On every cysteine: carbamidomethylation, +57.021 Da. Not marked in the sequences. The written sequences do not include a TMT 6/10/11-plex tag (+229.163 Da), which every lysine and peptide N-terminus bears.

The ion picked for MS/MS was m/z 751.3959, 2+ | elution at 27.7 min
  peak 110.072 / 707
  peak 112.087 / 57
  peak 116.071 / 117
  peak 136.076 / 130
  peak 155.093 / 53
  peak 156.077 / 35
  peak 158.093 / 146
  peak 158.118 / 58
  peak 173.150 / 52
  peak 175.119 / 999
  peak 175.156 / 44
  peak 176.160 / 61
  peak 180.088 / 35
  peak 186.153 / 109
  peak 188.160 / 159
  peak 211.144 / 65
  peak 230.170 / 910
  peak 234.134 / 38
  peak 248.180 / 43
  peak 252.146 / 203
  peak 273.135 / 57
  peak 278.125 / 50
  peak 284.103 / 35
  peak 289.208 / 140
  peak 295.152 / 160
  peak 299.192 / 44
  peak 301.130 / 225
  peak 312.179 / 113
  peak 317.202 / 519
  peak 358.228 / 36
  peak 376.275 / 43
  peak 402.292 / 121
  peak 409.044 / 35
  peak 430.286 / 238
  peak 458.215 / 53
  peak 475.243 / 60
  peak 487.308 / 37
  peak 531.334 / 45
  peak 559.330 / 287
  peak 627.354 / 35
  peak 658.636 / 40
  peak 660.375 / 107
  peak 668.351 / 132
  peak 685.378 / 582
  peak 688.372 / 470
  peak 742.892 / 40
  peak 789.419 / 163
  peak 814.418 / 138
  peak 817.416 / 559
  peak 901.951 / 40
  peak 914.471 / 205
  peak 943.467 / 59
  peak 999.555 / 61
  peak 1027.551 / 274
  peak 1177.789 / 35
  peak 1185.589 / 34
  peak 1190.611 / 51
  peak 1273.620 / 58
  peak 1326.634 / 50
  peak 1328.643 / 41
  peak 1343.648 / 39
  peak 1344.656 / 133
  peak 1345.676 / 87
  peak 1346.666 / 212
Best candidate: SLEEEPIYHR (0.99)
Calculated mass: 1500.7775 Da
Intensity explained: 79%
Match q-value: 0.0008
Species: Mus musculus
Neutral mass: 1500.777 Da
Order not shown by the fragments: none
Fragment ions:
175.119	y1
230.170	whole tag
110.072	imm. H
685.378	y5
817.416	b5
317.202	b1
688.372	b4
559.330	b3
1027.551	b7
430.286	b2
301.130	YH internal
914.471	b6
789.419	a5
295.152	y2-NH3
158.093	y1-NH3
289.208	a1
814.418	y6
668.351	y5-NH3
136.076	imm. Y
402.292	a2
312.179	y2
660.375	a4
211.144	PI internal
999.555	a7
475.243	y3
943.467	y7
112.087	imm. R-NH3
273.135	YH-CO internal
458.215	y3-NH3
1190.611	b8
531.334	a3
742.892	prec-NH3 2+
1185.589	y9

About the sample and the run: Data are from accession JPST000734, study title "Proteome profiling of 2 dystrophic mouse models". The material is from Mus musculus. The sample: strain: C57BL/6 background; material: tibialis anterior muscle; health: mixed: healthy and Duchenne muscular dystrophy models; time: 16 weeks of age; multiplexed genotypes: wild type, mdx, mdx52 (3 mice each); fraction: IEF fraction 70. The peptides come from proteins digested with trypsin. Acquisition: HCD on Q Exactive.